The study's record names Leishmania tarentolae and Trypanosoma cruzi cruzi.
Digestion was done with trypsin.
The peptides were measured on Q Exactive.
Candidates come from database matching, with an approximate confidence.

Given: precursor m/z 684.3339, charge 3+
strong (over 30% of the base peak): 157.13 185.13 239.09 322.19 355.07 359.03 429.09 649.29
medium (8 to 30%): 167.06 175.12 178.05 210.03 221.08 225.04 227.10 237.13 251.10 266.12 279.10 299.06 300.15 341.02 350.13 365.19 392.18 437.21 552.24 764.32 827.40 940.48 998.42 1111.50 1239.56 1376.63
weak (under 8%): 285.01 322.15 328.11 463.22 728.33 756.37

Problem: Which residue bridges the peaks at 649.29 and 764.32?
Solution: Subtraction gives 115.03, which matches the residue mass of aspartate (D) (115.03).

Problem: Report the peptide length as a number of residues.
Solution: 17 residues in total.

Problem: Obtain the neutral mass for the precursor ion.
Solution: In daltons, 2049.980, from (m/z − 1.00728) × 3.

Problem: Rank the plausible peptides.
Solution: LADYLVHQLSFDPDDFR
Certainty: very strong

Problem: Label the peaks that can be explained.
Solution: y1 175.12 | y2 322.19 | y3 437.21 | y4 552.24 | y5 649.29 | y6 764.32 | y8 998.42 | y9 1111.50 | y10 1239.56 | y11 1376.63 | b2 185.13 | b3 300.15 | b4 463.22 | b8 940.48 | a2 157.13 | internal VH 237.13 | internal DY-CO 251.10 | internal HQ 266.12 | internal DY 279.10 | internal DPD 328.11 | internal ADY 350.13 | internal VHQ 365.19 | internal DYL 392.18

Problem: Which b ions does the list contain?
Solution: b2, b3, b4 and b8.

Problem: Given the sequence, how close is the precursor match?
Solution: m/z calculated: 684.3338. Resulting error: +0.1 ppm.

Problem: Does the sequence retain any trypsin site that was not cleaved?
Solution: The peptide contains none.